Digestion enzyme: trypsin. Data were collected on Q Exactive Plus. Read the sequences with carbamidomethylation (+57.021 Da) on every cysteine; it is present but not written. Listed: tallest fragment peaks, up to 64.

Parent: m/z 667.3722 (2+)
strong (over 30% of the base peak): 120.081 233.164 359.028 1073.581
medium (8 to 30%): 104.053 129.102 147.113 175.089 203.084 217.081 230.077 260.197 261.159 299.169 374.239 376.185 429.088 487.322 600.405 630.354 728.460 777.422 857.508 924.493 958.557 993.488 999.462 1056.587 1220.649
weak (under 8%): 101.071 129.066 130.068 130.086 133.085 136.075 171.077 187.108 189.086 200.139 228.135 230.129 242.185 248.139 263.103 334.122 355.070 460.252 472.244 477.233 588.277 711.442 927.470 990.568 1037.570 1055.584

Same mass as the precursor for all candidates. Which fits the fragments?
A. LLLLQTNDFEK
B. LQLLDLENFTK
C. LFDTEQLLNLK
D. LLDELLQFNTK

C fits best. Matched b and y ions stand at 2 for A, 2 for B, 13 for C and 2 for D.

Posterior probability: 99%
Explained peaks: 101.07 = imm. Q, 120.08 = imm. F, 129.10 = y1-H2O, 130.09 = y1-NH3, 147.11 = y1, 189.09 = int(DT-CO), 200.14 = int(LN-CO), 217.08 = int(DT), 228.14 = int(LN), 233.16 = a2, 242.19 = y2-H2O, 260.20 = y2, 261.16 = b2, 263.10 = int(FD), 374.24 = y3, 376.19 = b3, 477.23 = b4, 487.32 = y4, 600.41 = y5, 711.44 = y6-NH3, 728.46 = y6, 857.51 = y7, 958.56 = y8, 1073.58 = y9, 1220.65 = y10